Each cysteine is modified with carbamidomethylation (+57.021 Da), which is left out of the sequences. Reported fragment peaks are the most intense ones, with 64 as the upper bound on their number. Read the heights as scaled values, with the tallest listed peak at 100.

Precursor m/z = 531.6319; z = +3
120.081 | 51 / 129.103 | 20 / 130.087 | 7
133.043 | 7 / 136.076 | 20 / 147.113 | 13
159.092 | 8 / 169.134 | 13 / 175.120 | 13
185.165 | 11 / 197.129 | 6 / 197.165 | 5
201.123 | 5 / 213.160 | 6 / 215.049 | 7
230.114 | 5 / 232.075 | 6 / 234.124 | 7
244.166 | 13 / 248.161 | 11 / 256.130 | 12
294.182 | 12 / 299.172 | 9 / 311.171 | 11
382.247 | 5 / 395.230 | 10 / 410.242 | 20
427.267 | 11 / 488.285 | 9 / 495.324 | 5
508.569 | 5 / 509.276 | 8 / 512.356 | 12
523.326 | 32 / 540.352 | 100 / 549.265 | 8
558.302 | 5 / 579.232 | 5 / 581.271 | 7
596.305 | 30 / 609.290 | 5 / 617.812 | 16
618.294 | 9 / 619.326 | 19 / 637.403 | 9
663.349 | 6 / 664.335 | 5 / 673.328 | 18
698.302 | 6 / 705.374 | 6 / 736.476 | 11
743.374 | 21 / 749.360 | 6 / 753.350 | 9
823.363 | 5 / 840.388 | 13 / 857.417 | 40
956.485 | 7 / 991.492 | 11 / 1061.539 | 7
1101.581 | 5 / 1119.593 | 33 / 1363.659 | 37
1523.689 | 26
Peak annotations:
147.11	y1 +K
294.18	y2 +F
395.23	y3 +T
509.28	y4 +N
596.31	y5 +S
743.37	y6 +F
857.42	y7 +N
956.49	y8 +V
427.27	b4
540.35	b5 +L
637.40	b6 +P
736.48	b7 +V
129.10	y1-H2O
130.09	y1-NH3
840.39	y7-NH3
410.24	b4-NH3
523.33	b5-NH3
512.36	a5
169.13	internal PV-CO
197.13	internal PV
299.17	internal LAN
311.17	internal PVN
120.08	imm F
Peptide call: KLANLPVNFSNTFK
Posterior probability: 99%
Modifications: none; Calculated monoisotopic mass: 1591.8722 Da; Protein: Adenylosuccinate lyase (SMACR_05360, A0A8S8ZNG2); Order not fixed by the main ion series: K1-N4

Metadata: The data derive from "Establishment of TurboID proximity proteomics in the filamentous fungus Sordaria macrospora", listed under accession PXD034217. Sample species: Sordaria macrospora. Sample conditions: material: mycelium; medium: Sordaria Westergaard's medium with 50 nM biotin and 40 mg/L arginine; time: 4 days growth; treatment: biotin boost 10 µM, 30 min; extract: biotin affinity purification (Strep-Tactin). The proteins underwent trypsin digestion. Data acquired on Q Exactive HF. The peak lists were processed by MaxQuant, which moves fragments of known charge to their 1+ m/z.